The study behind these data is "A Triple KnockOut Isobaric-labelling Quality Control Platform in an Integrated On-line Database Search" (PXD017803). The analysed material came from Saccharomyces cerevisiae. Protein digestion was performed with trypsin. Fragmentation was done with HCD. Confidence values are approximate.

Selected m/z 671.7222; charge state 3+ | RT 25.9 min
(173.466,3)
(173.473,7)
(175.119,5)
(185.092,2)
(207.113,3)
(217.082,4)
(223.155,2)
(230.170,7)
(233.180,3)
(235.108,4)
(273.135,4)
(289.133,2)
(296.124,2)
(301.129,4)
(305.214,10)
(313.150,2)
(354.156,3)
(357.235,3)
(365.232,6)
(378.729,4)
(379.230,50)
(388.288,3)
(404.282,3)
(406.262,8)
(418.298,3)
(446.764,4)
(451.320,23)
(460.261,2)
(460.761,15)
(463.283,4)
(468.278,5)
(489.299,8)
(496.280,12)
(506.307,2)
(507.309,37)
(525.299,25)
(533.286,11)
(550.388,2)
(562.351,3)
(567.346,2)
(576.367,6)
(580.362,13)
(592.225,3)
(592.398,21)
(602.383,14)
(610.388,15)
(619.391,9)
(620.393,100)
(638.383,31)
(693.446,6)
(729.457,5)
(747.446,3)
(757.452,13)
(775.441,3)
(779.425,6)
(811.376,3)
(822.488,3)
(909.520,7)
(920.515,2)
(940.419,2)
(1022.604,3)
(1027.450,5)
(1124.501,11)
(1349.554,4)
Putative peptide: (+304.21)-TTLHYALSELEK(+304.21)
Confidence: 99%
Next best: none
PTMs: an iTRAQ 8-plex tag on the N-terminus and an iTRAQ 8-plex tag on K12
Chemical formula: C77[13C]14H149N21[15N]2O27
Calculated mass: 2012.1404 Da
Precursor error: +2.2 ppm
Share of listed intensity explained: 63%
Species: Saccharomyces cerevisiae
Order not fixed by the main ion series: none
Ions assigned: 207.113 int. YA-CO, 217.082 int. SE, 235.108 int. YA, 273.135 int. HY-CO, 301.129 int. HY, 305.214 cleaved tag, 379.230 b4 2+, 406.262 b1, 451.320 y1, 460.761 b5 2+, 489.299 b2-H2O, 496.280 b6 2+, 507.309 b2, 562.351 y2-H2O, 580.362 y2, 592.398 a3, 602.383 b3-H2O, 620.393 b3, 693.446 y3, 729.457 a4, 757.452 b4, 822.488 y4, 909.520 y5, 920.515 b5, 1022.604 y6